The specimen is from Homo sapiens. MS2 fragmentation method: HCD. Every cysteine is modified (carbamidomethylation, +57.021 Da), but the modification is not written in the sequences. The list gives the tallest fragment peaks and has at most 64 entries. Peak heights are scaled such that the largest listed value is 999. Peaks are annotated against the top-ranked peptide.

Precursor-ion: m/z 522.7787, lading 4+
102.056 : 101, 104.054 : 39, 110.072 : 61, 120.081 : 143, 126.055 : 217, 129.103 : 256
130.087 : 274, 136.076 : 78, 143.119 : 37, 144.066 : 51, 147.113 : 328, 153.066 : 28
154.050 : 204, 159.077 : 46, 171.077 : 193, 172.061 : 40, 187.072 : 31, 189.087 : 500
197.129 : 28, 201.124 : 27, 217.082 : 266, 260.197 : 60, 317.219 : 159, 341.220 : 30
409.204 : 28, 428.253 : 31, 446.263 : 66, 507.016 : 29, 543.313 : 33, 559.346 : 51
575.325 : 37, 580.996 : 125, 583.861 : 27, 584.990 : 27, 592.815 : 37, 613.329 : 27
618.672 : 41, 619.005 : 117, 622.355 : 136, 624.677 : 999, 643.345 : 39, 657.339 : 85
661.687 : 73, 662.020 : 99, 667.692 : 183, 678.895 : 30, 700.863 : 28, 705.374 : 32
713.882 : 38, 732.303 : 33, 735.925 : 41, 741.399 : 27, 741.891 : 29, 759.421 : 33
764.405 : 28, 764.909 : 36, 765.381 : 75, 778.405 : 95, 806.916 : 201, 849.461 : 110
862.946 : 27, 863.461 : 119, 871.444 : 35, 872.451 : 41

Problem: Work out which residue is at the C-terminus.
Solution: K, lysine.

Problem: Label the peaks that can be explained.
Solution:
| m/z | ion |
|---|---|
| 624.677 | y_16+++ |
| 189.087 | a_2 |
| 147.113 | y_1 |
| 130.087 | y_1-NH3 |
| 217.082 | b_2 |
| 129.103 | y_1-H2O |
| 667.692 | y_17+++ |
| 317.219 | y_3 |
| 622.355 | y_11++ |
| 580.996 | y_15+++ |
| 102.056 | imm(E) |
| 765.381 | b_13++ |
| 446.263 | y_4 |
| 260.197 | y_2 |
| 559.346 | y_5 |
| 159.077 | int EG-CO |
| 735.925 | y_13++ |
| 104.054 | imm(M) |
| 759.421 | y_7 |
| 428.253 | y_4-H2O |
| 187.072 | int EG |
| 678.895 | y_12++ |
| 700.863 | b_12++ |
| 201.124 | int IS |

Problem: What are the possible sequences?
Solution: SEMNRNISRLQAEIEGLK
Estimated confidence: 99%

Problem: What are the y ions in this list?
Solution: y1, y2, y3, y4, y5, y7, y11, y12, y13, y15, y16 and y17.

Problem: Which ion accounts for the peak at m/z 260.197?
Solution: Peak at m/z 260.197, assigned y_2: the last 2 residues (LK), charge 1+.